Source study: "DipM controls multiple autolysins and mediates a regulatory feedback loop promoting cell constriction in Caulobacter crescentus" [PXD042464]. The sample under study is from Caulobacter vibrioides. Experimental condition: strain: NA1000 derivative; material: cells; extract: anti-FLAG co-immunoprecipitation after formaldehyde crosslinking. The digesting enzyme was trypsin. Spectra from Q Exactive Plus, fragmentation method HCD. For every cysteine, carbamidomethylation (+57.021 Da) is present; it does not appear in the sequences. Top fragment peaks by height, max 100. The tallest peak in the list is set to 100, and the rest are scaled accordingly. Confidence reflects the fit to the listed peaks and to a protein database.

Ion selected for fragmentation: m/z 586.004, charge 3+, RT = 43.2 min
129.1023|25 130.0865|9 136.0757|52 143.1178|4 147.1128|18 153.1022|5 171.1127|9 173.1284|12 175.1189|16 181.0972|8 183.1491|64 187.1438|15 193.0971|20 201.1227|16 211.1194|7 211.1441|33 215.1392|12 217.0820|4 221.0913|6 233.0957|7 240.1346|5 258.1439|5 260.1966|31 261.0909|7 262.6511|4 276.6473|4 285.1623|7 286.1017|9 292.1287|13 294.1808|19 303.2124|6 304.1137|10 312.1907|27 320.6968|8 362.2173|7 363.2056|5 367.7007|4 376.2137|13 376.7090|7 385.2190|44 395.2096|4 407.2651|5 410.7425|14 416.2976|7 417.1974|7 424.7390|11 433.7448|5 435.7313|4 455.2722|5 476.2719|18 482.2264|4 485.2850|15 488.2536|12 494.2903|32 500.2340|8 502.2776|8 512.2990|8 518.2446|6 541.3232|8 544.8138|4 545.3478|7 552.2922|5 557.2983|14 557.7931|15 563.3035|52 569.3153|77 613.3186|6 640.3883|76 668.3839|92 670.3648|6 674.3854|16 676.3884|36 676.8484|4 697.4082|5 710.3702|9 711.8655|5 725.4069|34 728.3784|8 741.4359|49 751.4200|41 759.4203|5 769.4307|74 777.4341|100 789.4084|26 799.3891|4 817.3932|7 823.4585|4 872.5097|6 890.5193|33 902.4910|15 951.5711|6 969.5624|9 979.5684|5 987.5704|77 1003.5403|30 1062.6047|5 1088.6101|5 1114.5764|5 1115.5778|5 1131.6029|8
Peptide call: ARLNGGVTPLTLSSELK
Estimated confidence: very high, 99%
Modifications: none | Chemical formula: C76H134N22O25 | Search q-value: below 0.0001 | Neutral mass: 1754.990 Da | Residues whose order the peaks leave open: A1-N4, S14-E15
Assigned peaks: 777.4341 [y7] | 668.3839 [b7] | 987.5704 [y9] | 569.3153 [b6] | 640.3883 [a7] | 769.4307 [b8] | 183.1491 [int(PL-CO)] | 563.3035 [y5] | 741.4359 [a8] | 385.2190 [b8^2] | 751.4200 [b8-H2O] | 676.3884 [y6] | 211.1441 [int(PL)] | 890.5193 [y8] | 494.2903 [y9^2] | 260.1966 [y2] | 312.1907 [int(TPL)] | 129.1023 [y1-H2O] | 294.1808 [int(TPL-H2O)] | 476.2719 [y4] | 147.1128 [y1] | 201.1227 [int(VT)] | 187.1438 [int(LT-CO)] | 485.2850 [y9-H2O^2] | 376.2137 [b8-H2O^2] | 215.1392 [int(LT)] | 173.1284 [int(VT-CO)] | 424.7390 [b9-H2O^2] | 304.1137 [int(SSE)] | 969.5624 [y9-H2O] | 130.0865 [y1-NH3] | 286.1017 [int(SSE-H2O)] | 512.2990 [b5] | 541.3232 [a6] | 417.1974 [int(LSSE)] | 285.1623 [b6^2] | 376.7090 [b8-NH3^2] | 211.1194 [b2-NH3] | 872.5097 [y8-H2O] | 951.5711 [a10] | 979.5684 [b10] | 1088.6101 [y10] | 759.4203 [y7-H2O] | 455.2722 [b4] | 1062.6047 [b11-H2O] | 240.1346 [int(GVT-H2O)] | 552.2922 [b6-NH3] | 258.1439 [int(GVT)] | 433.7448 [b9^2] | 544.8138 [y10^2] | 217.0820 [int(SE)] | 276.6473 [b6-NH3^2]
Another precursor seems to contribute: MEKVPMTVAGYQTLDEELKR, charge 4, m/z 585.30; its peaks: 175.1189 [y1] | 261.0909 [b2] | 303.2124 [y2] | 416.2976 [y3] | 488.2536 [b4] | 674.3854 [y5] | 789.4084 [y6] | 817.3932 [b7] | 902.4910 [y7] | 1003.5403 [y8] | 1131.6029 [y9]